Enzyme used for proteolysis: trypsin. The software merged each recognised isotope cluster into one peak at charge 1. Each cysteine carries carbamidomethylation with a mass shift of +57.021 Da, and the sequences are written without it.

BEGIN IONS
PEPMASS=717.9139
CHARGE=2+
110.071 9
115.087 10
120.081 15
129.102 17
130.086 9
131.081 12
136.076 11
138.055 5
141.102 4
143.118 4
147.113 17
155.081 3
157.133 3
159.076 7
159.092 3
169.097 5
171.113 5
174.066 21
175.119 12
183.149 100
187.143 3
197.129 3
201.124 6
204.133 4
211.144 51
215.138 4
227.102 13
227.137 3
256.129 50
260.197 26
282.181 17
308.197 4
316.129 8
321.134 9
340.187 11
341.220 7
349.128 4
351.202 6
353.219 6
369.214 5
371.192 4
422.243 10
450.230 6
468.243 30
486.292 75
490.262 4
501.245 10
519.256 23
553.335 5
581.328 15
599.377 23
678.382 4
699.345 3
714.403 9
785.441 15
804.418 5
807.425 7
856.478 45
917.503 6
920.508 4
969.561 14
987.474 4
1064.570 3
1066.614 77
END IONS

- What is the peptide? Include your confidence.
  SAPLPLAADIPEIK
Match confidence: 99%
Alternatives: none

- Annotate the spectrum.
  y_1 +K = 147.113, y_2 +I = 260.197, y_4 +PE = 486.292, y_5 +I = 599.377, y_6 +D = 714.403, y_7 +A = 785.441, y_8 +A = 856.478, y_9 +L = 969.561, y_10 +P = 1066.614, b_2 +SA = 159.076, b_3 +P = 256.129, b_4 +L = 369.214, y_1-H2O = 129.102, y_1-NH3 = 130.086, b_4-H2O = 351.202, a_2 = 131.081, a_4 = 341.220, internal AP-CO = 141.102, internal AP = 169.097, internal PL-CO = 183.149, internal PL = 211.144, internal PE = 227.102, internal APL = 282.181, internal PLP = 308.197, internal IPE = 340.187, internal PLAA = 353.219, internal LAAD = 371.192, internal PLAAD = 468.243, internal PLAADI = 581.328